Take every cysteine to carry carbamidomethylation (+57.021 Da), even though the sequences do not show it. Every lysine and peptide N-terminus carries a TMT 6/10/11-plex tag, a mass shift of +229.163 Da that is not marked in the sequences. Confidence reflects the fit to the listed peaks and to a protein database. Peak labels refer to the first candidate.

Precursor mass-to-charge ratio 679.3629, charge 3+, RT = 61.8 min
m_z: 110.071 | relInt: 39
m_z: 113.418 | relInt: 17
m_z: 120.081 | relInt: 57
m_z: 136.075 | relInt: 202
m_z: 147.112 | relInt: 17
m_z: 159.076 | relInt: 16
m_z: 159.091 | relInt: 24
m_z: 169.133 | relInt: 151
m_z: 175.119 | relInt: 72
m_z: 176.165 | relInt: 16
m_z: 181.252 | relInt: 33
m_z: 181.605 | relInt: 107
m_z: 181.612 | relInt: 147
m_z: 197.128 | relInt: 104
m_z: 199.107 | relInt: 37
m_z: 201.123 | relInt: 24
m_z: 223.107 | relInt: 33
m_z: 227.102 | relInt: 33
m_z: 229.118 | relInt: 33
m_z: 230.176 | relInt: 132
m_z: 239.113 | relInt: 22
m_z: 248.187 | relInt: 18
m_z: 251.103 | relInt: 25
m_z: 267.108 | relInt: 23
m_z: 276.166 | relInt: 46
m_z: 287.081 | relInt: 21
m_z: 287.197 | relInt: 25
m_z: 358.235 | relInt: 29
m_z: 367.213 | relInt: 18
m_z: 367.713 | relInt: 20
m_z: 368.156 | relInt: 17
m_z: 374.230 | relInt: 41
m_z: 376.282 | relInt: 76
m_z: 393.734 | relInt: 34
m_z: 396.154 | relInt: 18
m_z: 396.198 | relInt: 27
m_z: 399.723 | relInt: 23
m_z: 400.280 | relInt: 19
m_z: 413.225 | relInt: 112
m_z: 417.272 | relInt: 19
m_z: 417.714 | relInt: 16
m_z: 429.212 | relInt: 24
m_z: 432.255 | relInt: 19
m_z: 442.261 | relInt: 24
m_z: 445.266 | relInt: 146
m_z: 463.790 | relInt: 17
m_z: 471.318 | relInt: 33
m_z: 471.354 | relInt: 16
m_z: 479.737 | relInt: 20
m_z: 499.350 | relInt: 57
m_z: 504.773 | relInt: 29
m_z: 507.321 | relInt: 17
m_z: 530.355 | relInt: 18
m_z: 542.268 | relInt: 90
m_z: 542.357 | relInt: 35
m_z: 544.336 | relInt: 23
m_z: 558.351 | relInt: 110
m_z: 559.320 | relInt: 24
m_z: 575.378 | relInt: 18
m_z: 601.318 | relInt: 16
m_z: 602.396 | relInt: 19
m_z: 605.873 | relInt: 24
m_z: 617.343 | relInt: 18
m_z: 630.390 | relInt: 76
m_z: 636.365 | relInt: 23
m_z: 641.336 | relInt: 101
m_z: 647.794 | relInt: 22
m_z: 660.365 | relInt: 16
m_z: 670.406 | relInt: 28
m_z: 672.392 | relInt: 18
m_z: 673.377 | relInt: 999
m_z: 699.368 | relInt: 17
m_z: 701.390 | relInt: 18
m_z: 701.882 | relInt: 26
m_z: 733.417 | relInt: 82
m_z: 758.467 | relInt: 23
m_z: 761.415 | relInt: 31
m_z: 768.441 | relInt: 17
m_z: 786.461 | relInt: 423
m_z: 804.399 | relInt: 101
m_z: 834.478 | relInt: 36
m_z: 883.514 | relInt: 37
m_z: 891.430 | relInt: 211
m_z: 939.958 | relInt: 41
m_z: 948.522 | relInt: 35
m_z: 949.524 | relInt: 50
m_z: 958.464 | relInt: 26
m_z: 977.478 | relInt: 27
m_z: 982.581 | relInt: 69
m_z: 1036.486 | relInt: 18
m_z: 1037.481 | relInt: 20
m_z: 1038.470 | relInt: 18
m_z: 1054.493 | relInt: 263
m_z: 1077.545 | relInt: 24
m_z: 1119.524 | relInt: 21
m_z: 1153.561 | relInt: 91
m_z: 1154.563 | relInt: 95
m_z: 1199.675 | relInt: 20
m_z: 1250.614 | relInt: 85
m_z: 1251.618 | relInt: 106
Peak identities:
mz,ion
175.119,y1
276.166,y2
413.225,y3
542.268,y4
641.336,y5
804.399,y6
891.430,y7
1054.493,y8
1153.561,y9
1250.614,y10
673.377,b5
786.461,b6
883.514,b7
982.581,b8
396.198,y3-NH3
1036.486,y8-H2O
768.441,b6-H2O
159.076,internal-SA
169.133,internal-PV-CO
197.128,internal-PV
201.123,internal-ID-CO
223.107,internal-YS-CO
229.118,internal-ID
239.113,internal-HT
251.103,internal-YS
267.108,internal-EH
368.156,internal-EHT
110.071,H immonium
136.075,Y immonium
1037.481,y8-H2O iso1
1154.563,y9 iso1
1251.618,y10 iso1
Peptide candidates:
1) GSAIDLPVYSYVEHTR | 99%
Chemical formula: C89[13C]4H143N22[15N]O28 | Intensity explained: 61% | Bonds covered: 11 of 15 | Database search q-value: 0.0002 | Protein's organism: Escherichia coli | Precursor neutral mass: 2035.067 Da | Stretches of unproven order: G1-D5

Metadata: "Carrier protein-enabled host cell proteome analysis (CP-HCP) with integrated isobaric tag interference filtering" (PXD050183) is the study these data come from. The sample derives from Escherichia coli. Proteolysis: trypsin. Mass spectrometer Orbitrap Fusion, fragmentation HCD.